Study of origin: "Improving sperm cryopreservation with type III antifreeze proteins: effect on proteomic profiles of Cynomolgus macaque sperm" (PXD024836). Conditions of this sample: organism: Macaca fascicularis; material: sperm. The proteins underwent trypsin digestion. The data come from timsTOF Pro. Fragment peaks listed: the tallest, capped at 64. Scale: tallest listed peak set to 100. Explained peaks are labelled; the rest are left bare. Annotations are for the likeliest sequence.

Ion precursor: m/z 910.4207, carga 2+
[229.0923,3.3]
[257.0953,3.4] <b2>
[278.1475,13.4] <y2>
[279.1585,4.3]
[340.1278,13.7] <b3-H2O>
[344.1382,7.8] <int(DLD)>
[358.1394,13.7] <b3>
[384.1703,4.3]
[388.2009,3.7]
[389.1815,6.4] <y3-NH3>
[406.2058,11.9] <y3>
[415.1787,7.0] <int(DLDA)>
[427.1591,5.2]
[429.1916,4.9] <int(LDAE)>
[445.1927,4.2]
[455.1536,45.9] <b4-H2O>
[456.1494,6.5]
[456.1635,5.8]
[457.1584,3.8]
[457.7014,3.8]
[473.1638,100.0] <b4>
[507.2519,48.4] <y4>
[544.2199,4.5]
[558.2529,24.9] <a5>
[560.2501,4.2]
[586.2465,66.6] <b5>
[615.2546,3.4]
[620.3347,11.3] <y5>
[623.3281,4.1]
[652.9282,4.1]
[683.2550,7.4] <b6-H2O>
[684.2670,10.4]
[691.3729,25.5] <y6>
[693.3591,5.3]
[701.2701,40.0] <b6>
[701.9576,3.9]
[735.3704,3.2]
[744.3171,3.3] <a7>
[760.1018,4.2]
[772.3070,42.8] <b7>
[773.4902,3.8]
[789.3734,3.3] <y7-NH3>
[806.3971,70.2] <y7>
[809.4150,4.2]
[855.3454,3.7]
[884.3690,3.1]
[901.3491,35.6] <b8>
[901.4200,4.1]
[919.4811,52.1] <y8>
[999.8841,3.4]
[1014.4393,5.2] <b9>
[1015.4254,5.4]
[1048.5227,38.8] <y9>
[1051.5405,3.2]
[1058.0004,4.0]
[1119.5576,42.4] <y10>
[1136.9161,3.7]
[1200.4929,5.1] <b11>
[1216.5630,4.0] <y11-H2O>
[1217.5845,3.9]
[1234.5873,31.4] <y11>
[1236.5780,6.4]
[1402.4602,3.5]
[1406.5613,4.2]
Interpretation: C[Pyro-carbamidomethyl]LTDLDAEIDALTQMK
Match confidence: fair
Measured neutral mass: 1818.827 Da